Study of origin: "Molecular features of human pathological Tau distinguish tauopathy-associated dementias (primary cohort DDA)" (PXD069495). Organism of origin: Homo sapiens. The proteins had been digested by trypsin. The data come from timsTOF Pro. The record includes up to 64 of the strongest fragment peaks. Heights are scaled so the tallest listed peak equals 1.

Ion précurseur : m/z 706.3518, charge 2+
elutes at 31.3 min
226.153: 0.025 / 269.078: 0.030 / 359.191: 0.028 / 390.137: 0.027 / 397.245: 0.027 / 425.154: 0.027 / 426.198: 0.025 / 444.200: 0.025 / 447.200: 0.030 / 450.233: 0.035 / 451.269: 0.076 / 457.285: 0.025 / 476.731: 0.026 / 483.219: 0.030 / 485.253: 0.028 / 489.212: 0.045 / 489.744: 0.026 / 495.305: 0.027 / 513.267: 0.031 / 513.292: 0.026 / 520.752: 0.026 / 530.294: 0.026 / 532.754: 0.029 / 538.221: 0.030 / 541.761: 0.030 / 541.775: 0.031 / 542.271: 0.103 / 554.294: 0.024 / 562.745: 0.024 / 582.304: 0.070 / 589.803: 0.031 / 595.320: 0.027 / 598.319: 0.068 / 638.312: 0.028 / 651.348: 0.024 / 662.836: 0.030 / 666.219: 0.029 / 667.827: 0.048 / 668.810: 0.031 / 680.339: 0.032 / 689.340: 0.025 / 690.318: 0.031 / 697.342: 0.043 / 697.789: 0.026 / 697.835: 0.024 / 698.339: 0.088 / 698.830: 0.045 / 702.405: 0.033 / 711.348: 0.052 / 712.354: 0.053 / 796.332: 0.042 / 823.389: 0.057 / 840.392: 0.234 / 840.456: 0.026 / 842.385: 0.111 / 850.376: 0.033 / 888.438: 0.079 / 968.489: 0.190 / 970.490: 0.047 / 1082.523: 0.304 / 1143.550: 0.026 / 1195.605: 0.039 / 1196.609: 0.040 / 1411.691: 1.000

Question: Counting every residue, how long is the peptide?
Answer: 11 residues long.

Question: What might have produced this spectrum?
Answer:
* SEINKEEMYIR - very strong, 99%

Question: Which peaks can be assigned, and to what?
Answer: y3+ (451.269), y4+ (582.304), y5+ (711.348), y6+ (840.392), y7+ (968.489), y8+ (1082.523), y8++ (541.775), y9+ (1195.605), y9++ (598.319), y10++ (662.836), b9++ (562.745), y8-H2O++ (532.754), y9-NH3++ (589.803), b4-H2O+ (426.198), b5-H2O+ (554.294), precursor-H2O++ (697.342), precursor-NH3++ (697.835), precursor+ (1411.691), y9+ isotope (1196.609)

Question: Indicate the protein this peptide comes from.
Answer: Dedicator of cytokinesis protein 3 (DOCK3, Q8IZD9), residues 1229 to 1239.

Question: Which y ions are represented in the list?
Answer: y3, y4, y5, y6, y7, y8, y9 and y10.